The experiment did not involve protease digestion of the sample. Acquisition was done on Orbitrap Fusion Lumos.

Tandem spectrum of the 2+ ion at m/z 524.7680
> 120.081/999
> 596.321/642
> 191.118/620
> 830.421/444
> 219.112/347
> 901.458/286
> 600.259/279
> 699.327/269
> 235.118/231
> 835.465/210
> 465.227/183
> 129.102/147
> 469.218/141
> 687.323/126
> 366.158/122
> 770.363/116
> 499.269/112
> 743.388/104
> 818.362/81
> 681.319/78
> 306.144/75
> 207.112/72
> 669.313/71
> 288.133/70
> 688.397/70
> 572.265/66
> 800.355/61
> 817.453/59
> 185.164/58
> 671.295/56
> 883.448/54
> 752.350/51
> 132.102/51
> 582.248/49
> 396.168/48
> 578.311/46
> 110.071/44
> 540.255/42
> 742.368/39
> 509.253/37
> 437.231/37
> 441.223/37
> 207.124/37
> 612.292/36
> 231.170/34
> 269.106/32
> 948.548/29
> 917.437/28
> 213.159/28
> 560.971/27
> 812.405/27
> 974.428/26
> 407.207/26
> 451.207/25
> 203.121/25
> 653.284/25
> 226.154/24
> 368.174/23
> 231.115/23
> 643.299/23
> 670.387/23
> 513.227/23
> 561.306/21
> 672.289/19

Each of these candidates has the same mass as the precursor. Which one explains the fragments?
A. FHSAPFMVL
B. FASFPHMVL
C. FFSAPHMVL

Answer: B

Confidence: secure, 99%
Annotation:
m/z 120.081: imm F
m/z 596.321: y5+
m/z 191.118: a2+
m/z 830.421: y7+
m/z 219.112: b2+
m/z 901.458: y8+
m/z 235.118: PH internal
m/z 465.227: PHMV internal
m/z 469.218: SFPH internal
m/z 687.323: b6+
m/z 366.158: PHM internal
m/z 499.269: y4+
m/z 743.388: y6+
m/z 818.362: b7+
m/z 306.144: b3+
m/z 669.313: b6-H2O+
m/z 288.133: b3-H2O+
m/z 800.355: b7-H2O+
m/z 883.448: y8-H2O+
m/z 132.102: y1+
m/z 110.071: imm H
m/z 207.124: PH-CO internal
m/z 231.170: y2+
m/z 269.106: HM internal
m/z 917.437: b8+
m/z 213.159: y2-H2O+
m/z 812.405: y7-H2O+
m/z 203.121: MV-CO internal
m/z 368.174: HMV internal
m/z 231.115: MV internal
m/z 513.227: FPHM internal